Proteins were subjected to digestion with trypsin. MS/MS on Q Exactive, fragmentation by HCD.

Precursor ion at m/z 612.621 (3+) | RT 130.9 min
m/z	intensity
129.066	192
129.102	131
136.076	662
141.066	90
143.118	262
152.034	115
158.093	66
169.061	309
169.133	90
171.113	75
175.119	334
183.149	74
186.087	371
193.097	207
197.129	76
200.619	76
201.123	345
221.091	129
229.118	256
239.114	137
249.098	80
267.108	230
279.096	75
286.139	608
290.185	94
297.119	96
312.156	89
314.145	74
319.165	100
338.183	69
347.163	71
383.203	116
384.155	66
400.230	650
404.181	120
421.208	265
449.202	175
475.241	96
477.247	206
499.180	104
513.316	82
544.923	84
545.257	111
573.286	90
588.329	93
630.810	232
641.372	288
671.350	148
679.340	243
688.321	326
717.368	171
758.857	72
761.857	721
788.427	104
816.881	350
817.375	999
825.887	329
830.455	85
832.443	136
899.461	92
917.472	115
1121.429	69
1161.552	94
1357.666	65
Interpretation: GQQFDDH(cam)YFGAIPQR
Certainty: 0.65
Precursor neutral mass: 1834.841 Da
Peaks accounted for:
129.066 → internal GA
136.076 → Imm-Y
158.093 → a2
169.061 → b2-NH3
175.119 → y1
186.087 → b2
200.619 → y3++
297.119 → b3-NH3
314.145 → b3
383.203 → y3-NH3
400.230 → y3
513.316 → y4
630.810 → y10++
641.372 → y6
688.321 → y11++
761.857 → y12++
816.881 → y13-H2O++
817.375 → y13-NH3++
825.887 → y13++